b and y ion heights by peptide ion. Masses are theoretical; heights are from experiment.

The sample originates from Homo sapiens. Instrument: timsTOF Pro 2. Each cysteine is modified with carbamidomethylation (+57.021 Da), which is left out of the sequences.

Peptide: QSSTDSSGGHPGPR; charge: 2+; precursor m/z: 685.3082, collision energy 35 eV
426.25,100 y4
1195.50,55 b13
216.10,55 b2
851.41,52 y9
764.38,50 y8
966.44,45 y10
944.37,44 b10
677.35,36 y7
620.33,35 y6
329.19,32 y3
519.20,20 b5
563.30,20 y5
1154.52,19 y12
1067.49,8 y11
272.17,8 y2
1241.55,8 y13

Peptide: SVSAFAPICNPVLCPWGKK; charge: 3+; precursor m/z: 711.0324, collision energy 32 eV
332.23,100 y3
893.96,55 y15^2+
679.84,52 y11^2+
929.48,49 y16^2+
187.11,43 b2
820.43,43 y14^2+
542.80,37 y9^2+
274.14,33 b3
784.91,29 y13^2+
275.21,25 y2
615.36,25 y5
972.99,22 y17^2+
1358.67,22 y11
518.31,14 y4
1084.60,12 y9
563.28,11 b6
888.48,11 y7

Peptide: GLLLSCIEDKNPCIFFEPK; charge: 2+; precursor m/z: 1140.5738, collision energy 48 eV
520.28,100 y4
244.17,91 y2
1243.64,86 b11
1001.50,83 b9
484.31,72 b5
1151.56,41 y9
1340.69,36 b12
667.34,33 y5
1394.68,17 y11
1279.65,16 y10

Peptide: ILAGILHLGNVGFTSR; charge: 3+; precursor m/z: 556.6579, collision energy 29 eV
777.94,100 y15^2+
780.40,81 y7
544.29,79 y10^2+
950.51,76 y9
666.36,64 y6
685.88,55 y13^2+
657.37,46 y12^2+
1200.65,40 y11
721.40,30 y14^2+
1087.56,29 y10
510.27,26 y4
600.83,25 y11^2+
837.42,25 y8
355.23,23 b4
567.29,14 y5
718.46,11 b7

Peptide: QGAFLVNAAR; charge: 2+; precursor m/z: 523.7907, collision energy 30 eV
530.30,100 y5
790.46,87 y7
643.39,83 y6
861.49,72 y8
431.24,58 y4
257.12,44 b3
918.52,35 y9
404.19,7 b4
616.35,7 b6
730.39,7 b7

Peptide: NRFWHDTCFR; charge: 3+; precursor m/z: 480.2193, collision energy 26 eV
698.29,100 y5
418.22,58 b3
428.70,56 b6^2+
482.22,56 y3
583.27,54 y4
559.24,48 b8^2+
584.75,35 y8^2+
604.30,34 b4
371.18,30 b5^2+
511.22,29 y7^2+
835.35,27 y6
741.36,26 b5
856.38,26 b6
479.22,25 b7^2+
302.65,20 b4^2+
322.19,19 y2
632.77,17 b9^2+
418.18,16 y6^2+
271.15,5 b2

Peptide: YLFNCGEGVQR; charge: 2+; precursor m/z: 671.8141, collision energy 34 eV
919.41,100 y8
588.31,65 y5
805.36,62 y7
303.18,53 y2
645.33,48 y6
1066.47,18 y9
538.27,17 b4

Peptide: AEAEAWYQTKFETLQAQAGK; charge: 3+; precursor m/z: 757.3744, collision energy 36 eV
474.27,100 y5
1035.52,95 y18^2+
725.39,90 y13^2+
401.17,82 b4
602.33,72 y6
816.46,69 y8
403.23,66 y4
935.48,66 y16^2+
806.92,62 y14^2+
663.31,61 b11^2+
1000.00,57 y17^2+
945.50,54 y9
1092.57,52 y10
1100.04,41 y19^2+
358.21,35 y7^2+
661.36,35 y12^2+
272.12,31 b3
658.28,31 b6
1220.66,29 y11
472.20,28 b5
610.84,25 y11^2+
715.41,25 y7
899.96,14 y15^2+
949.41,12 b8
1321.71,11 y12
1449.77,11 y13

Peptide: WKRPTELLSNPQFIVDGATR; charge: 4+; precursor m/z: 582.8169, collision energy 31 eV
878.47,100 y8
618.32,92 y6
519.25,90 y5
613.34,88 b10^2+
404.23,87 y4
661.86,74 b11^2+
399.72,72 b6^2+
798.43,60 b6
731.40,58 y7
471.28,51 b3
609.32,46 y11^2+
725.89,46 b12^2+
1024.59,43 b8
1007.54,42 y18^2+
799.43,42 b13^2+
456.26,40 b7^2+
556.32,36 b9^2+
512.80,34 b8^2+
1225.67,29 b10
911.51,19 b7

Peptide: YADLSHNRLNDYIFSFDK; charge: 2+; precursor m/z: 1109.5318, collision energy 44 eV
1575.76,100 b13
496.24,80 y4
919.46,70 y7
643.31,67 y5
1417.71,51 y11
1299.61,30 b11
1261.61,26 y10

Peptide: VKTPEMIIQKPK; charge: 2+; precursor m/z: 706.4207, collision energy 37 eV
372.26,100 y3
1083.62,88 y9
329.22,81 b3
500.32,62 y4
1168.68,56 b10
244.17,55 y2
228.17,53 b2
986.57,49 y8
613.40,38 y5
726.49,23 y6
1265.73,21 b11
1040.58,19 b9
857.53,11 y7
1184.67,11 y10

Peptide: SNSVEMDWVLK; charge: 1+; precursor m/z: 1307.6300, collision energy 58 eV
545.34,100 y4
517.23,64 b5
260.20,48 y2
1106.56,38 y9
763.29,31 b7
1048.44,30 b9
791.41,22 y6
949.37,13 b8
1161.52,11 b10
359.27,10 y3
660.37,10 y5

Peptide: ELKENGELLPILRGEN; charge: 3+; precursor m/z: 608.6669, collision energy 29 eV
399.73,100 y7^2+
671.34,48 b6
798.45,43 y7
588.31,41 y5
800.38,36 b7
913.46,28 b8
351.20,24 y6^2+
475.23,24 y4
1026.55,18 b9
911.53,16 y8
457.23,9 b8^2+
701.39,7 y6

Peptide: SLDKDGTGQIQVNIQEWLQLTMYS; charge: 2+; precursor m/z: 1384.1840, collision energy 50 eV
1298.61,100 y10
902.42,85 b9
1170.55,74 y9
742.34,68 y6
1356.68,68 b13
1242.63,53 b12
1041.51,49 y8
1525.74,26 y12
559.27,23 b5
1015.51,23 b10
1411.69,21 y11